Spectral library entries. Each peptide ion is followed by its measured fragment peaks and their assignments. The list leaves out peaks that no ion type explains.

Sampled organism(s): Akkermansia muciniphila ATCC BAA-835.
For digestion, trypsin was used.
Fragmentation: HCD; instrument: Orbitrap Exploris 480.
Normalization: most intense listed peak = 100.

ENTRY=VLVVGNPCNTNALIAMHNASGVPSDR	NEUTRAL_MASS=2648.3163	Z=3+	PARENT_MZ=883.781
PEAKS
(175.119, 14%) "y1"
(185.165, 26%) "a2"
(199.143, 7%) "internal VV"
(213.160, 66%) "b2"
(312.228, 41%) "b3"
(369.250, 9%) "internal LVVG"
(474.231, 35%) "y4"
(717.349, 10%) "y7"
(788.390, 10%) "y8"
(826.913, 8%) "y16²⁺"
(827.417, 10%) "y16²⁺ iso1"
(877.439, 9%) "y17²⁺"
(902.436, 21%) "y9"
(985.970, 7%) "y19²⁺"
(1025.498, 8%) "y20-H2O²⁺"
(1025.980, 16%) "y20-NH3²⁺"
(1034.490, 100%) "y20²⁺"
(1039.490, 20%) "y10"
(1091.518, 13%) "y21²⁺"
(1111.526, 9%) "y22-NH3²⁺"
(1120.025, 45%) "y22²⁺"
(1161.055, 9%) "y23-NH3²⁺"
(1169.558, 23%) "y23²⁺"
(1170.542, 24%) "y11"
(1219.097, 10%) "y24²⁺"
(1241.570, 34%) "y12"
(1354.652, 16%) "y13"
(1467.748, 8%) "y14"
END
Probability correct: 0.99

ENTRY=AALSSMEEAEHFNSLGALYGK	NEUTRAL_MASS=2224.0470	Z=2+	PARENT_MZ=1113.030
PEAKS
(129.102, 18%) "y1-H2O"
(136.075, 14%) "Y immonium"
(143.081, 10%) "b2"
(147.113, 13%) "y1"
(186.123, 10%) "y2-H2O"
(204.134, 57%) "y2"
(256.165, 19%) "b3"
(343.199, 12%) "b4"
(367.198, 100%) "y3"
(412.220, 13%) "b5-H2O"
(480.282, 44%) "y4"
(543.260, 10%) "b6-H2O"
(551.318, 17%) "y5"
(608.340, 54%) "y6"
(721.426, 14%) "y7"
(808.462, 17%) "y8"
(819.353, 11%) "b8"
(837.875, 14%) "b16²⁺"
(922.499, 29%) "y9"
(941.935, 13%) "y17²⁺"
(985.451, 22%) "y18²⁺"
(1069.566, 30%) "y10"
(1104.525, 40%) "parent-NH3²⁺"
(1156.493, 22%) "b11"
(1206.627, 45%) "y11"
(1303.563, 15%) "b12"
(1335.670, 20%) "y12"
(1406.706, 23%) "y13"
(1417.616, 12%) "b13"
(1535.742, 15%) "y14"
(1664.795, 12%) "y15"
(1745.791, 13%) "b17"
END
Probability correct: 0.99